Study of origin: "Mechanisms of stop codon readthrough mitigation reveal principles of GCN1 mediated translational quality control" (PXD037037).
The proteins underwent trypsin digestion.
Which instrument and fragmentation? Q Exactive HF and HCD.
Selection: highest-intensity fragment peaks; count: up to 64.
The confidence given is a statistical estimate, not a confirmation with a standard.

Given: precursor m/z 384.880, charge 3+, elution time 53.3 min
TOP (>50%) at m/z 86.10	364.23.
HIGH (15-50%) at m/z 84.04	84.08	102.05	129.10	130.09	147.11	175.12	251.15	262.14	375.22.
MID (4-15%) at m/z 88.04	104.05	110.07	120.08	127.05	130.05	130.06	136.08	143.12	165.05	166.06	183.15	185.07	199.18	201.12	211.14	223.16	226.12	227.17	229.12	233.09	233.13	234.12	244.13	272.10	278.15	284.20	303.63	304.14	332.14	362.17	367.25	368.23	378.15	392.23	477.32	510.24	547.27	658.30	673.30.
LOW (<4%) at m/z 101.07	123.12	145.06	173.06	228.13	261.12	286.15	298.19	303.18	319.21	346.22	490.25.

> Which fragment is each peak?
86.10 → L/I immonium
364.23 → b3+
251.15 → b2+
147.11 → y1+
84.04 → E-H2O immonium
129.10 → y1-H2O+
102.05 → E immonium
84.08 → K-NH3 immonium
262.14 → y2+
130.09 → y1-NH3+
375.22 → y3+
547.27 → y5+
110.07 → H immonium
199.18 → internal-LL-CO
88.04 → D immonium
477.32 → b4+
227.17 → internal-LL
223.16 → a2+
201.12 → internal-DL-CO
658.30 → y6-H2O+
244.13 → y2-H2O+
229.12 → internal-DL
490.25 → y4+
173.06 → internal-GD
145.06 → internal-GD-CO
346.22 → b3-H2O+

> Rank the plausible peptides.
IHLLEGDLDK
P(correct): 99%
Other possibilities: nothing close

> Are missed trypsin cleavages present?
No.

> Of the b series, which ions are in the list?
b2, b3 and b4.

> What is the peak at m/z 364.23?
m/z 364.23 is labelled b3+, which refers to the first 3 residues (IHL), charge 1+.

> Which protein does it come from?
BBSome complex member BBS4 (BBS4, Q96RK4, Homo sapiens), residues 177 to 186.